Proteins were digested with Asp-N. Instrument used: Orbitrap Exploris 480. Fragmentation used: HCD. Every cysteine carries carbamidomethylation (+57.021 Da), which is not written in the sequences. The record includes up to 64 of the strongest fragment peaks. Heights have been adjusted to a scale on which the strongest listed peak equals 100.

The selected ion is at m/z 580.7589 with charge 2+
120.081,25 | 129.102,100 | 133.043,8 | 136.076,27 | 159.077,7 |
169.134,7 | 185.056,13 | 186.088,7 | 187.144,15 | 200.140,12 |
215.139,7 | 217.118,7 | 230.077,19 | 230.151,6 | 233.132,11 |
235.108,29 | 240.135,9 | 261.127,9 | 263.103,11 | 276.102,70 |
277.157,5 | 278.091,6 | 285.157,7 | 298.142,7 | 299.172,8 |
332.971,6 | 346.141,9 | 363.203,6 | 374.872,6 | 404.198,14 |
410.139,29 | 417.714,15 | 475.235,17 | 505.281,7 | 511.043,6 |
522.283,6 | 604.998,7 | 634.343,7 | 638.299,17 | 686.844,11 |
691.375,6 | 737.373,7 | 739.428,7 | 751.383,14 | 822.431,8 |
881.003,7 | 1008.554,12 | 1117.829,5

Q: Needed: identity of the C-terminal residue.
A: Cysteine (C).

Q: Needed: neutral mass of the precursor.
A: By the relation M = (m/z − 1.00728) × 2, M is 1159.503 Da.

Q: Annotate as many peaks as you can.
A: y2 (276.102); y3 (404.198); y4 (475.235); y5 (638.299); y6 (751.383); b2 (263.103); b3 (410.139); b3-CH4SO (346.141); a2 (235.108); YAK internal (363.203); immonium F (120.081); immonium C(cam) (133.043); immonium Y (136.076)

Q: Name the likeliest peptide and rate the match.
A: DFM[+15.9949]LYAKPC
ID confidence: high
Next best: none in contention